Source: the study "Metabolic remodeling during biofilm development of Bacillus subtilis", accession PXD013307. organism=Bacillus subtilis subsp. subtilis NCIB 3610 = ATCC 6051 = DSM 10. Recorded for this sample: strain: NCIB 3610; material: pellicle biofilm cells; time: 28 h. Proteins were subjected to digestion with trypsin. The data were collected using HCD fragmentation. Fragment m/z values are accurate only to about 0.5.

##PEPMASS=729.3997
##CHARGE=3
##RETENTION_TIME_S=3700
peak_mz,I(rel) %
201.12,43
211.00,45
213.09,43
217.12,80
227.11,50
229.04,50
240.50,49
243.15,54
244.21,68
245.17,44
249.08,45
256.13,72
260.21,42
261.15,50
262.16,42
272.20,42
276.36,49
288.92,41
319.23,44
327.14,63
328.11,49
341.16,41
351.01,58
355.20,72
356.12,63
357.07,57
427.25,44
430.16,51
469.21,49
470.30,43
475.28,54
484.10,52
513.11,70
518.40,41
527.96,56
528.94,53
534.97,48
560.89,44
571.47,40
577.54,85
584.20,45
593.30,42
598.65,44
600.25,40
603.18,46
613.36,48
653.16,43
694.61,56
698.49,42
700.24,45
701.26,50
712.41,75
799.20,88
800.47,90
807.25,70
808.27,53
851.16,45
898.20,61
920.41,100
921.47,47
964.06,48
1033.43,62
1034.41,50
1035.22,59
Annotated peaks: 319.23 y3 | 807.25 y7 | 920.41 y8 | 1033.43 y9 | 694.61 y13^2 | 603.18 b4 | 700.24 b5 | 799.20 b6 | 527.96 b9^2 | 577.54 b10^2 | 921.47 y8+i | 1034.41 y9+i
Ranking:
* FK[Butyryl]QEPVPSAVILDMLETAK (fair)